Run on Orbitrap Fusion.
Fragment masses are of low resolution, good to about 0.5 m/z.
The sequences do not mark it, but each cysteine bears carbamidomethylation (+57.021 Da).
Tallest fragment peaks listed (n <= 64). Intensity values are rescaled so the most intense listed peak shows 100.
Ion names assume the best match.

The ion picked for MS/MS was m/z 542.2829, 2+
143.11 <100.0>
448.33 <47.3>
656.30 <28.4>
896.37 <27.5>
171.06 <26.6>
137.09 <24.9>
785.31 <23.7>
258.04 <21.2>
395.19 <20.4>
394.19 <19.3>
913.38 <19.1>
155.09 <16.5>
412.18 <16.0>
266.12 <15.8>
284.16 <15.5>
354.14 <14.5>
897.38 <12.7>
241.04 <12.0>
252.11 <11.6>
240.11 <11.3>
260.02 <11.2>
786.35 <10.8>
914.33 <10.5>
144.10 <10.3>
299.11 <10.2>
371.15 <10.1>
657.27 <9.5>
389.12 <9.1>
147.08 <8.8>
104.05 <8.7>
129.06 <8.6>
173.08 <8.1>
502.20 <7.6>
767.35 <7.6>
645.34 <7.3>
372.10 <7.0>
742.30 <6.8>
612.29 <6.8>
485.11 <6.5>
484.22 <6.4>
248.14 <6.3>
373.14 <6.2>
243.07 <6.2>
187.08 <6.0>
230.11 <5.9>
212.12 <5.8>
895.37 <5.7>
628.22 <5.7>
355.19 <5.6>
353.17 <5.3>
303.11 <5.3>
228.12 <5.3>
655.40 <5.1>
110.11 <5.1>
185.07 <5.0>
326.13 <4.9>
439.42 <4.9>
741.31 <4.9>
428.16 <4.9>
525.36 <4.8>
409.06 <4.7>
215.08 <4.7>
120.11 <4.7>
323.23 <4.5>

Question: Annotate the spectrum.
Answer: 155.09 = y1 +K(+8), 284.16 = y2 +E, 412.18 = y3 +Q, 656.30 = y5 +IM, 785.31 = y6 +E, 913.38 = y7 +Q, 171.06 = b2 +AV, 299.11 = b3 +Q, 428.16 = b4 +E, 137.09 = y1-18, 266.12 = y2-18, 394.19 = y3-18, 395.19 = y3-17, 767.35 = y6-18, 895.37 = y7-18, 896.37 = y7-17, 448.33 = y7-18^2, 655.40 = b6-17, 143.11 = a2, 104.05 = M immonium, 657.27 = y5 iso1, 786.35 = y6 iso1, 897.38 = y7-17 iso1, 914.33 = y7 iso1

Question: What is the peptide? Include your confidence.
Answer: AVQEIMQEK(+8) 99%

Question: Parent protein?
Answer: Trifunctional purine biosynthetic protein adenosine-3 (GART, P22102), residues 170 to 178.

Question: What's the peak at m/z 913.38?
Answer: What appears at m/z 913.38 is y7, namely the last 7 residues (QEIMQEK), charge 1+.

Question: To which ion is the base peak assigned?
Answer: At m/z 143.11 the ion is a2, which denotes the first 2 residues (AV), charge 1+, minus CO.